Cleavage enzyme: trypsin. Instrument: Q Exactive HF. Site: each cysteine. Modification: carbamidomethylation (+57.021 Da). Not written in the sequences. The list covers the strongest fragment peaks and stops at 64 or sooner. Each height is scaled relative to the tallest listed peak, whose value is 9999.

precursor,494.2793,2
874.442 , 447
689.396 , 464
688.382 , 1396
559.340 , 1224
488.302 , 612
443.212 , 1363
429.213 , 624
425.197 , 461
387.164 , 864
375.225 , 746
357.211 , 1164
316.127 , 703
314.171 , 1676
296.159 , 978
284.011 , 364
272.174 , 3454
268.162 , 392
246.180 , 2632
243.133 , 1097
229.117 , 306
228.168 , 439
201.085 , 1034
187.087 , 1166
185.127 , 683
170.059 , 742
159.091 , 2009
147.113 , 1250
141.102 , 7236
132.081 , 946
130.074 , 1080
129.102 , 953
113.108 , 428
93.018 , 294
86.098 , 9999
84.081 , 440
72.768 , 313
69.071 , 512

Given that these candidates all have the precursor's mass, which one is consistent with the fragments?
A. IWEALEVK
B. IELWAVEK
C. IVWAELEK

A

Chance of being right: 99%
Matched peaks: y1 = 147.11, y2 = 246.18, y3 = 375.23, y4 = 488.30, y5 = 559.34, y6 = 688.38, b3 = 429.21, y1-H2O = 129.10, y2-H2O = 228.17, y3-H2O = 357.21, a2 = 272.17, int AL = 185.13, int EA = 201.09, int EV = 229.12, int LE = 243.13, int EAL-H2O = 296.16, int EAL = 314.17, int WE = 316.13, int WEA = 387.16, int EALE = 443.21, imm. K-NH3 = 84.08, imm. L/I = 86.10, imm. W = 159.09